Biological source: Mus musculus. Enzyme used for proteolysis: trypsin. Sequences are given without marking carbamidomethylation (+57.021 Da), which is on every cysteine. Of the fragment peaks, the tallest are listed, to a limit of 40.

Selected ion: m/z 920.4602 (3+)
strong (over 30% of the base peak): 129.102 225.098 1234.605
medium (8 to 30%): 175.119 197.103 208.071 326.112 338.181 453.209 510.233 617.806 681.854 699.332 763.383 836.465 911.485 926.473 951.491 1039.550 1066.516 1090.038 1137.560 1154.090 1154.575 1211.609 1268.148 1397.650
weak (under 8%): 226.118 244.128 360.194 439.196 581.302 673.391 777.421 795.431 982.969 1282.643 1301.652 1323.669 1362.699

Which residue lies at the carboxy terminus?
It is arginine (R).

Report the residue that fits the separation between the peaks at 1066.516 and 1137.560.
It works out to 71.044, which fits alanine (A) (residue mass 71.037).

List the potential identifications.
SHIDKTLMLNEDKPADDYSAVLQR
Probability: 0.99
Alternatives: -

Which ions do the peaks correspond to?
y1 = 175.12 | a2 = 197.10 | b2 = 225.10 | internal-DK = 244.13 | b3 = 338.18 | b4 = 453.21 | b5 = 581.30 | y11++ = 617.81 | y6 = 673.39 | y12++ = 681.85 | b12++ = 699.33 | b13++ = 763.38 | b7-H2O = 777.42 | b7 = 795.43 | y7 = 836.47 | b8 = 926.47 | y8 = 951.49 | y17++ = 982.97 | b9 = 1039.55 | y9 = 1066.52 | y19++ = 1090.04 | y10 = 1137.56 | y20++ = 1154.09 | y21++ = 1211.61 | y11 = 1234.61 | y22++ = 1268.15 | b11 = 1282.64 | y12 = 1362.70